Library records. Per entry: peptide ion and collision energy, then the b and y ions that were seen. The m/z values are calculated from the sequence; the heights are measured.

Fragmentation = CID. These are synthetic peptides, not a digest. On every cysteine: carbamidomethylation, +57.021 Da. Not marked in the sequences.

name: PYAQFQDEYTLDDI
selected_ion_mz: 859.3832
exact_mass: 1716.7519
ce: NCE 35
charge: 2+
msms:
- Mz: 1142.479
  RelativeIntensity: 100
  ion: "b9"
- Mz: 850.373
  RelativeIntensity: 97
  ion: "b7"
- Mz: 735.346
  RelativeIntensity: 57
  ion: "b6"
- Mz: 739.351
  RelativeIntensity: 57
  ion: "y6"
- Mz: 1356.611
  RelativeIntensity: 56
  ion: "b11"
- Mz: 979.416
  RelativeIntensity: 53
  ion: "b8"
- Mz: 576.288
  RelativeIntensity: 51
  ion: "y5"
- Mz: 1243.527
  RelativeIntensity: 32
  ion: "b10"
- Mz: 607.287
  RelativeIntensity: 30
  ion: "b5"
- Mz: 983.420
  RelativeIntensity: 28
  ion: "y8"
- Mz: 1471.638
  RelativeIntensity: 24
  ion: "b12"
- Mz: 362.156
  RelativeIntensity: 22
  ion: "y3"
- Mz: 1258.547
  RelativeIntensity: 17
  ion: "y10"
- Mz: 1111.479
  RelativeIntensity: 13
  ion: "y9"
- Mz: 460.219
  RelativeIntensity: 12
  ion: "b4"
- Mz: 475.240
  RelativeIntensity: 11
  ion: "y4"
- Mz: 1586.665
  RelativeIntensity: 6
  ion: "b13"
- Mz: 247.129
  RelativeIntensity: 5
  ion: "y2"
- Mz: 868.393
  RelativeIntensity: 4
  ion: "y7"
- Mz: 1386.606
  RelativeIntensity: 3
  ion: "y11"
- Mz: 1457.643
  RelativeIntensity: 3
  ion: "y12"
- Mz: 332.160
  RelativeIntensity: 2
  ion: "b3"
- Mz: 261.123
  RelativeIntensity: 1
  ion: "b2"

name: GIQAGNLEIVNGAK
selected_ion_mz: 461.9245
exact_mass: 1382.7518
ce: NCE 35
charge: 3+
msms:
- Mz: 543.301
  RelativeIntensity: 100
  ion: "y11(2+)"
- Mz: 427.230
  RelativeIntensity: 61
  ion: "b5"
- Mz: 601.367
  RelativeIntensity: 32
  ion: "y6"
- Mz: 654.357
  RelativeIntensity: 17
  ion: "b7"
- Mz: 365.708
  RelativeIntensity: 15
  ion: "y7(2+)"
- Mz: 389.214
  RelativeIntensity: 10
  ion: "y4"
- Mz: 147.113
  RelativeIntensity: 6
  ion: "y1"
- Mz: 730.409
  RelativeIntensity: 3
  ion: "y7"
- Mz: 299.171
  RelativeIntensity: 2
  ion: "b3"
- Mz: 607.330
  RelativeIntensity: 1
  ion: "y12(2+)"
- Mz: 301.187
  RelativeIntensity: 1
  ion: "y6(2+)"
- Mz: 422.250
  RelativeIntensity: 1
  ion: "y8(2+)"
- Mz: 370.208
  RelativeIntensity: 1
  ion: "b4"
- Mz: 957.536
  RelativeIntensity: 1
  ion: "y9"
- Mz: 195.111
  RelativeIntensity: 1
  ion: "y4(2+)"
- Mz: 138.089
  RelativeIntensity: 1
  ion: "y3(2+)"
- Mz: 488.283
  RelativeIntensity: 1
  ion: "y5"
- Mz: 171.113
  RelativeIntensity: 1
  ion: "b2"
- Mz: 218.150
  RelativeIntensity: 1
  ion: "y2"
- Mz: 995.552
  RelativeIntensity: 1
  ion: "b10"

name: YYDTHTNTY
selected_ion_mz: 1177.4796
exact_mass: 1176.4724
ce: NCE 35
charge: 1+
msms:
- Mz: 996.406
  RelativeIntensity: 100
  ion: "b8"
- Mz: 781.315
  RelativeIntensity: 74
  ion: "b6"
- Mz: 680.267
  RelativeIntensity: 60
  ion: "b5"
- Mz: 895.358
  RelativeIntensity: 58
  ion: "b7"
- Mz: 736.326
  RelativeIntensity: 49
  ion: "y6"
- Mz: 635.278
  RelativeIntensity: 33
  ion: "y5"
- Mz: 851.353
  RelativeIntensity: 23
  ion: "y7"
- Mz: 1014.416
  RelativeIntensity: 7
  ion: "y8"
- Mz: 543.209
  RelativeIntensity: 2
  ion: "b4"
- Mz: 498.219
  RelativeIntensity: 2
  ion: "y4"
- Mz: 442.161
  RelativeIntensity: 1
  ion: "b3"
- Mz: 397.172
  RelativeIntensity: 1
  ion: "y3"
- Mz: 327.134
  RelativeIntensity: 1
  ion: "b2"

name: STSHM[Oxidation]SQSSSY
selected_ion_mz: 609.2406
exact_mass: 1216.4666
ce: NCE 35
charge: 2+
msms:
- Mz: 775.304
  RelativeIntensity: 100
  ion: "b7"
- Mz: 949.368
  RelativeIntensity: 95
  ion: "b9"
- Mz: 518.704
  RelativeIntensity: 85
  ion: "b10(2+)"
- Mz: 862.336
  RelativeIntensity: 80
  ion: "b8"
- Mz: 269.113
  RelativeIntensity: 76
  ion: "y2"
- Mz: 443.177
  RelativeIntensity: 47
  ion: "y4"
- Mz: 1036.400
  RelativeIntensity: 31
  ion: "b10"
- Mz: 560.213
  RelativeIntensity: 27
  ion: "b5"
- Mz: 475.188
  RelativeIntensity: 25
  ion: "b9(2+)"
- Mz: 182.081
  RelativeIntensity: 24
  ion: "y1"
- Mz: 515.201
  RelativeIntensity: 24
  ion: "y9(2+)"
- Mz: 356.145
  RelativeIntensity: 23
  ion: "y3"
- Mz: 647.245
  RelativeIntensity: 16
  ion: "b6"
- Mz: 431.672
  RelativeIntensity: 13
  ion: "b8(2+)"
- Mz: 1029.394
  RelativeIntensity: 12
  ion: "y9"
- Mz: 571.236
  RelativeIntensity: 11
  ion: "y5"
- Mz: 413.178
  RelativeIntensity: 8
  ion: "b4"
- Mz: 565.725
  RelativeIntensity: 7
  ion: "y10(2+)"
- Mz: 658.268
  RelativeIntensity: 6
  ion: "y6"
- Mz: 189.087
  RelativeIntensity: 6
  ion: "b2"
- Mz: 805.303
  RelativeIntensity: 4
  ion: "y7"
- Mz: 942.362
  RelativeIntensity: 1
  ion: "y8"
- Mz: 388.156
  RelativeIntensity: 1
  ion: "b7(2+)"

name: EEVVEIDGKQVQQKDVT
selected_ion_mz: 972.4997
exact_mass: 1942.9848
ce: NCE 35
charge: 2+
msms:
- Mz: 863.436
  RelativeIntensity: 100
  ion: "b15(2+)"
- Mz: 912.971
  RelativeIntensity: 66
  ion: "b16(2+)"
- Mz: 1130.616
  RelativeIntensity: 54
  ion: "y10"
- Mz: 1245.643
  RelativeIntensity: 29
  ion: "y11"
- Mz: 1226.626
  RelativeIntensity: 25
  ion: "b11"
- Mz: 814.383
  RelativeIntensity: 19
  ion: "b7"
- Mz: 1127.558
  RelativeIntensity: 17
  ion: "b10"
- Mz: 1354.685
  RelativeIntensity: 17
  ion: "b12"
- Mz: 1358.727
  RelativeIntensity: 16
  ion: "y12"
- Mz: 843.457
  RelativeIntensity: 14
  ion: "y15(2+)"
- Mz: 586.272
  RelativeIntensity: 14
  ion: "b5"
- Mz: 793.923
  RelativeIntensity: 13
  ion: "y14(2+)"
- Mz: 699.356
  RelativeIntensity: 12
  ion: "b6"
- Mz: 1482.743
  RelativeIntensity: 12
  ion: "b13"
- Mz: 457.229
  RelativeIntensity: 10
  ion: "b4"
- Mz: 462.256
  RelativeIntensity: 10
  ion: "y4"
- Mz: 817.441
  RelativeIntensity: 10
  ion: "y7"
- Mz: 1487.770
  RelativeIntensity: 9
  ion: "y13"
- Mz: 945.500
  RelativeIntensity: 8
  ion: "y8"
- Mz: 718.373
  RelativeIntensity: 8
  ion: "y6"
- Mz: 358.161
  RelativeIntensity: 8
  ion: "b3"
- Mz: 744.389
  RelativeIntensity: 7
  ion: "y13(2+)"
- Mz: 871.404
  RelativeIntensity: 6
  ion: "b8"
- Mz: 907.978
  RelativeIntensity: 5
  ion: "y16(2+)"
- Mz: 590.314
  RelativeIntensity: 5
  ion: "y5"
- Mz: 999.499
  RelativeIntensity: 5
  ion: "b9"
- Mz: 1073.595
  RelativeIntensity: 4
  ion: "y9"
- Mz: 741.875
  RelativeIntensity: 4
  ion: "b13(2+)"
- Mz: 805.923
  RelativeIntensity: 3
  ion: "b14(2+)"
- Mz: 679.867
  RelativeIntensity: 3
  ion: "y12(2+)"
- Mz: 564.283
  RelativeIntensity: 2
  ion: "b10(2+)"
- Mz: 500.253
  RelativeIntensity: 2
  ion: "b9(2+)"
- Mz: 565.812
  RelativeIntensity: 2
  ion: "y10(2+)"
- Mz: 1586.838
  RelativeIntensity: 2
  ion: "y14"
- Mz: 613.817
  RelativeIntensity: 1
  ion: "b11(2+)"
- Mz: 677.846
  RelativeIntensity: 1
  ion: "b12(2+)"
- Mz: 1610.838
  RelativeIntensity: 1
  ion: "b14"
- Mz: 623.325
  RelativeIntensity: 1
  ion: "y11(2+)"
- Mz: 537.301
  RelativeIntensity: 1
  ion: "y9(2+)"
- Mz: 473.254
  RelativeIntensity: 1
  ion: "y8(2+)"

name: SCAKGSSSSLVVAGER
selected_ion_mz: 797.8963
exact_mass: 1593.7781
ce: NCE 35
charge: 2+
msms:
- Mz: 1148.591
  RelativeIntensity: 100
  ion: "y12"
- Mz: 674.365
  RelativeIntensity: 30
  ion: "y14(2+)"
- Mz: 1004.537
  RelativeIntensity: 22
  ion: "y10"
- Mz: 1091.569
  RelativeIntensity: 22
  ion: "y11"
- Mz: 531.289
  RelativeIntensity: 21
  ion: "y5"
- Mz: 638.846
  RelativeIntensity: 18
  ion: "y13(2+)"
- Mz: 917.505
  RelativeIntensity: 17
  ion: "y9"
- Mz: 432.220
  RelativeIntensity: 15
  ion: "y4"
- Mz: 630.357
  RelativeIntensity: 14
  ion: "y6"
- Mz: 1064.504
  RelativeIntensity: 11
  ion: "b11"
- Mz: 830.473
  RelativeIntensity: 10
  ion: "y8"
- Mz: 319.107
  RelativeIntensity: 9
  ion: "b3"
- Mz: 1163.573
  RelativeIntensity: 9
  ion: "b12"
- Mz: 754.380
  RelativeIntensity: 9
  ion: "y15(2+)"
- Mz: 1276.686
  RelativeIntensity: 8
  ion: "y13"
- Mz: 743.441
  RelativeIntensity: 8
  ion: "y7"
- Mz: 591.255
  RelativeIntensity: 7
  ion: "b6"
- Mz: 1347.723
  RelativeIntensity: 6
  ion: "y14"
- Mz: 765.320
  RelativeIntensity: 6
  ion: "b8"
- Mz: 504.223
  RelativeIntensity: 5
  ion: "b5"
- Mz: 361.183
  RelativeIntensity: 5
  ion: "y3"
- Mz: 1234.610
  RelativeIntensity: 4
  ion: "b13"
- Mz: 965.436
  RelativeIntensity: 4
  ion: "b10"
- Mz: 447.202
  RelativeIntensity: 4
  ion: "b4"
- Mz: 678.288
  RelativeIntensity: 4
  ion: "b7"
- Mz: 532.756
  RelativeIntensity: 4
  ion: "b11(2+)"
- Mz: 248.070
  RelativeIntensity: 3
  ion: "b2"
- Mz: 1420.674
  RelativeIntensity: 3
  ion: "b15"
- Mz: 852.352
  RelativeIntensity: 1
  ion: "b9"
- Mz: 304.162
  RelativeIntensity: 1
  ion: "y2"
- Mz: 582.290
  RelativeIntensity: 1
  ion: "b12(2+)"
- Mz: 617.808
  RelativeIntensity: 1
  ion: "b13(2+)"
- Mz: 546.288
  RelativeIntensity: 1
  ion: "y11(2+)"
- Mz: 646.319
  RelativeIntensity: 1
  ion: "b14(2+)"
- Mz: 483.221
  RelativeIntensity: 1
  ion: "b10(2+)"
- Mz: 1291.631
  RelativeIntensity: 1
  ion: "b14"
- Mz: 383.163
  RelativeIntensity: 1
  ion: "b8(2+)"
- Mz: 459.256
  RelativeIntensity: 1
  ion: "y9(2+)"

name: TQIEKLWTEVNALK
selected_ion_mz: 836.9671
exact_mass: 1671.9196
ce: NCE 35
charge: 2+
msms:
- Mz: 960.515
  RelativeIntensity: 100
  ion: "y8"
- Mz: 1073.599
  RelativeIntensity: 74
  ion: "y9"
- Mz: 713.419
  RelativeIntensity: 48
  ion: "b6"
- Mz: 774.436
  RelativeIntensity: 47
  ion: "y7"
- Mz: 1201.694
  RelativeIntensity: 32
  ion: "y10"
- Mz: 722.414
  RelativeIntensity: 31
  ion: "y12(2+)"
- Mz: 1330.737
  RelativeIntensity: 23
  ion: "y11"
- Mz: 899.499
  RelativeIntensity: 21
  ion: "b7"
- Mz: 707.372
  RelativeIntensity: 20
  ion: "b12(2+)"
- Mz: 673.388
  RelativeIntensity: 17
  ion: "y6"
- Mz: 544.345
  RelativeIntensity: 14
  ion: "y5"
- Mz: 472.240
  RelativeIntensity: 14
  ion: "b4"
- Mz: 1443.821
  RelativeIntensity: 14
  ion: "y12"
- Mz: 601.351
  RelativeIntensity: 13
  ion: "y10(2+)"
- Mz: 343.198
  RelativeIntensity: 11
  ion: "b3"
- Mz: 445.277
  RelativeIntensity: 10
  ion: "y4"
- Mz: 600.335
  RelativeIntensity: 9
  ion: "b5"
- Mz: 1000.546
  RelativeIntensity: 8
  ion: "b8"
- Mz: 1228.657
  RelativeIntensity: 8
  ion: "b10"
- Mz: 1129.589
  RelativeIntensity: 8
  ion: "b9"
- Mz: 1526.821
  RelativeIntensity: 6
  ion: "b13"
- Mz: 1413.737
  RelativeIntensity: 6
  ion: "b12"
- Mz: 665.872
  RelativeIntensity: 6
  ion: "y11(2+)"
- Mz: 786.443
  RelativeIntensity: 4
  ion: "y13(2+)"
- Mz: 671.854
  RelativeIntensity: 4
  ion: "b11(2+)"
- Mz: 331.234
  RelativeIntensity: 4
  ion: "y3"
- Mz: 1342.700
  RelativeIntensity: 4
  ion: "b11"
- Mz: 260.197
  RelativeIntensity: 3
  ion: "y2"
- Mz: 565.298
  RelativeIntensity: 2
  ion: "b9(2+)"
- Mz: 763.914
  RelativeIntensity: 2
  ion: "b13(2+)"
- Mz: 614.832
  RelativeIntensity: 2
  ion: "b10(2+)"
- Mz: 537.303
  RelativeIntensity: 1
  ion: "y9(2+)"
- Mz: 450.253
  RelativeIntensity: 1
  ion: "b7(2+)"

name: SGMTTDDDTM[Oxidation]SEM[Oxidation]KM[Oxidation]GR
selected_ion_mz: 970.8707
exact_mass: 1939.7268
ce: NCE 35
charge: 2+
msms:
- Mz: 870.381
  RelativeIntensity: 100
  ion: "y7"
- Mz: 1233.491
  RelativeIntensity: 98
  ion: "y10"
- Mz: 924.325
  RelativeIntensity: 91
  ion: "b9"
- Mz: 1118.464
  RelativeIntensity: 82
  ion: "y9"
- Mz: 823.277
  RelativeIntensity: 58
  ion: "b8"
- Mz: 833.324
  RelativeIntensity: 53
  ion: "y14(2+)"
- Mz: 507.271
  RelativeIntensity: 52
  ion: "y4"
- Mz: 654.306
  RelativeIntensity: 47
  ion: "y5"
- Mz: 855.304
  RelativeIntensity: 44
  ion: "b15(2+)"
- Mz: 1709.601
  RelativeIntensity: 32
  ion: "b15"
- Mz: 478.197
  RelativeIntensity: 27
  ion: "b5"
- Mz: 1287.435
  RelativeIntensity: 25
  ion: "b12"
- Mz: 708.250
  RelativeIntensity: 23
  ion: "b7"
- Mz: 1071.360
  RelativeIntensity: 22
  ion: "b10"
- Mz: 593.224
  RelativeIntensity: 21
  ion: "b6"
- Mz: 1564.592
  RelativeIntensity: 20
  ion: "y13"
- Mz: 559.736
  RelativeIntensity: 19
  ion: "y9(2+)"
- Mz: 617.249
  RelativeIntensity: 16
  ion: "y10(2+)"
- Mz: 783.349
  RelativeIntensity: 16
  ion: "y6"
- Mz: 1766.622
  RelativeIntensity: 15
  ion: "b16"

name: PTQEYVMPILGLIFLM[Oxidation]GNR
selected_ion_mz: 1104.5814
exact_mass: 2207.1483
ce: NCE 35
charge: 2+
msms:
- Mz: 1359.782
  RelativeIntensity: 100
  ion: "y12"
- Mz: 1490.822
  RelativeIntensity: 51
  ion: "y13"
- Mz: 849.381
  RelativeIntensity: 33
  ion: "b7"
- Mz: 1036.561
  RelativeIntensity: 29
  ion: "y9"
- Mz: 718.341
  RelativeIntensity: 25
  ion: "b6"
- Mz: 753.371
  RelativeIntensity: 18
  ion: "y6"
- Mz: 1589.891
  RelativeIntensity: 15
  ion: "y14"
- Mz: 1149.645
  RelativeIntensity: 15
  ion: "y10"
- Mz: 1172.602
  RelativeIntensity: 13
  ion: "b10"
- Mz: 1455.792
  RelativeIntensity: 12
  ion: "b13"
- Mz: 866.455
  RelativeIntensity: 11
  ion: "y7"
- Mz: 619.272
  RelativeIntensity: 11
  ion: "b5"
- Mz: 1059.518
  RelativeIntensity: 9
  ion: "b9"
- Mz: 1342.708
  RelativeIntensity: 9
  ion: "b12"
- Mz: 456.209
  RelativeIntensity: 7
  ion: "b4"
- Mz: 1752.954
  RelativeIntensity: 6
  ion: "y15"
- Mz: 606.303
  RelativeIntensity: 4
  ion: "y5"
- Mz: 493.219
  RelativeIntensity: 4
  ion: "y4"
- Mz: 979.539
  RelativeIntensity: 4
  ion: "y8"
- Mz: 1005.531
  RelativeIntensity: 4
  ion: "y17(2+)"
- Mz: 1881.997
  RelativeIntensity: 3
  ion: "y16"
- Mz: 1229.623
  RelativeIntensity: 3
  ion: "b11"
- Mz: 327.166
  RelativeIntensity: 2
  ion: "b3"
- Mz: 1715.944
  RelativeIntensity: 2
  ion: "b15"
- Mz: 1602.860
  RelativeIntensity: 2
  ion: "b14"
- Mz: 946.434
  RelativeIntensity: 2
  ion: "b8"
- Mz: 346.183
  RelativeIntensity: 2
  ion: "y3"
- Mz: 1262.729
  RelativeIntensity: 1
  ion: "y11"
- Mz: 1862.979
  RelativeIntensity: 1
  ion: "b16"
- Mz: 941.502
  RelativeIntensity: 1
  ion: "y16(2+)"
- Mz: 745.915
  RelativeIntensity: 1
  ion: "y13(2+)"
- Mz: 575.326
  RelativeIntensity: 1
  ion: "y10(2+)"
- Mz: 1920.001
  RelativeIntensity: 1
  ion: "b17"
- Mz: 795.449
  RelativeIntensity: 1
  ion: "y14(2+)"
- Mz: 680.394
  RelativeIntensity: 1
  ion: "y12(2+)"
- Mz: 518.784
  RelativeIntensity: 1
  ion: "y9(2+)"

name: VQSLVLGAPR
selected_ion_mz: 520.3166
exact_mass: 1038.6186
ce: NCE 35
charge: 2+
msms:
- Mz: 812.499
  RelativeIntensity: 100
  ion: "y8"
- Mz: 400.230
  RelativeIntensity: 72
  ion: "y4"
- Mz: 513.314
  RelativeIntensity: 47
  ion: "y5"
- Mz: 612.383
  RelativeIntensity: 34
  ion: "y6"
- Mz: 640.403
  RelativeIntensity: 32
  ion: "b6"
- Mz: 228.134
  RelativeIntensity: 28
  ion: "b2"
- Mz: 272.172
  RelativeIntensity: 20
  ion: "y2"
- Mz: 725.467
  RelativeIntensity: 16
  ion: "y7"
- Mz: 343.209
  RelativeIntensity: 16
  ion: "y3"
- Mz: 768.461
  RelativeIntensity: 16
  ion: "b8"
- Mz: 697.424
  RelativeIntensity: 10
  ion: "b7"
- Mz: 527.319
  RelativeIntensity: 9
  ion: "b5"
- Mz: 428.250
  RelativeIntensity: 7
  ion: "b4"
- Mz: 470.782
  RelativeIntensity: 7
  ion: "y9(2+)"
- Mz: 315.166
  RelativeIntensity: 7
  ion: "b3"
- Mz: 175.119
  RelativeIntensity: 1
  ion: "y1"
- Mz: 865.514
  RelativeIntensity: 1
  ion: "b9"
- Mz: 940.557
  RelativeIntensity: 1
  ion: "y9"
- Mz: 306.695
  RelativeIntensity: 1
  ion: "y6(2+)"
- Mz: 363.237
  RelativeIntensity: 1
  ion: "y7(2+)"
- Mz: 257.161
  RelativeIntensity: 1
  ion: "y5(2+)"

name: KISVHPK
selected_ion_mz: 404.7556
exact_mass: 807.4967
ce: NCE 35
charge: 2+
msms:
- Mz: 565.346
  RelativeIntensity: 100
  ion: "b5"
- Mz: 680.409
  RelativeIntensity: 61
  ion: "y6"
- Mz: 283.176
  RelativeIntensity: 43
  ion: "b5(2+)"
- Mz: 244.166
  RelativeIntensity: 42
  ion: "y2"
- Mz: 662.398
  RelativeIntensity: 37
  ion: "b6"
- Mz: 331.703
  RelativeIntensity: 15
  ion: "b6(2+)"
- Mz: 381.224
  RelativeIntensity: 15
  ion: "y3"
- Mz: 284.166
  RelativeIntensity: 14
  ion: "y5(2+)"
- Mz: 480.293
  RelativeIntensity: 12
  ion: "y4"
- Mz: 147.113
  RelativeIntensity: 7
  ion: "y1"
- Mz: 567.325
  RelativeIntensity: 5
  ion: "y5"
- Mz: 242.186
  RelativeIntensity: 5
  ion: "b2"
- Mz: 329.218
  RelativeIntensity: 3
  ion: "b3"
- Mz: 340.708
  RelativeIntensity: 2
  ion: "y6(2+)"
- Mz: 214.647
  RelativeIntensity: 2
  ion: "b4(2+)"
- Mz: 428.287
  RelativeIntensity: 1
  ion: "b4"